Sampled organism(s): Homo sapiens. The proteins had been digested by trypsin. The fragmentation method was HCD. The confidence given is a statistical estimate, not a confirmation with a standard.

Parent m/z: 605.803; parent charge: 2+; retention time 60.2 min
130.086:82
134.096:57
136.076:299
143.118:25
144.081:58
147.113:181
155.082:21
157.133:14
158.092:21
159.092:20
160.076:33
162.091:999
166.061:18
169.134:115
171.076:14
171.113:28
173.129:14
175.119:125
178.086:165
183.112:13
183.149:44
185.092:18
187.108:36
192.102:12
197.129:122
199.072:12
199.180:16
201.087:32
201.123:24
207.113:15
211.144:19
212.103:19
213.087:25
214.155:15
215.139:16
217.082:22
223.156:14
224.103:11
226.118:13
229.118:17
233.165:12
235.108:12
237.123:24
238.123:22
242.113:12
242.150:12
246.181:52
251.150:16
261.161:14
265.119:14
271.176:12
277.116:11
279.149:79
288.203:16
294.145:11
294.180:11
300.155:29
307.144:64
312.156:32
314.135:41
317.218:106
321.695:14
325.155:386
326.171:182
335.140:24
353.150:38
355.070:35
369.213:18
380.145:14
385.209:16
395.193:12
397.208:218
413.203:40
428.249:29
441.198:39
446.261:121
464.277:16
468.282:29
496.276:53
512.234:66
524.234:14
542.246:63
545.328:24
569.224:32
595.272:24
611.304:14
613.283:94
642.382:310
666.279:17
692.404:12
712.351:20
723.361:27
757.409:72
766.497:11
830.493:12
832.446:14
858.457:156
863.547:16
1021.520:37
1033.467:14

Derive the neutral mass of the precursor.
The expression (m/z − 1.00728) × 2 evaluates to 1209.591 Da.

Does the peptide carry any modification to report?
Modified: yes (acetylation on the N-terminus).

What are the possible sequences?
[Acetyl]-FYTDPVEAVK
Confidence in the match: very strong
Also possible: none found

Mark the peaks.
| m/z | ion |
|---|---|
| 147.11 | y1 |
| 246.18 | y2 |
| 317.22 | y3 |
| 446.26 | y4 |
| 545.33 | y5 |
| 642.38 | y6 |
| 321.70 | y6++ |
| 757.41 | y7 |
| 858.46 | y8 |
| 1021.52 | y9 |
| 353.15 | b2 |
| 569.22 | b4 |
| 666.28 | b5 |
| 130.09 | y1-NH3 |
| 428.25 | y4-H2O |
| 335.14 | b2-H2O |
| 162.09 | a1 |
| 325.16 | a2 |
| 143.12 | AV-CO internal |
| 169.13 | PV-CO internal |
| 171.11 | AV internal |
| 185.09 | DP-CO internal |
| 197.13 | PV internal |
| 199.07 | TD-H2O internal |
| 201.09 | EA internal |
| 201.12 | VE-CO internal |
| 213.09 | DP internal |
| 217.08 | TD internal |
| 229.12 | VE internal |
| 237.12 | YT-CO internal |
| 265.12 | YT internal |
| 300.16 | VEA internal |
| 312.16 | DPV internal |
| 314.14 | TDP internal |
| 326.17 | PVE internal |
| 380.15 | YTD internal |
| 397.21 | PVEA internal |
| 413.20 | TDPV internal |
| 441.20 | DPVE internal |
| 496.28 | PVEAV internal |
| 136.08 | immonium Y |

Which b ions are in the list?
b2, b4 and b5.

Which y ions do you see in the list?
y1, y2, y3, y4, y5, y6, y7, y8 and y9.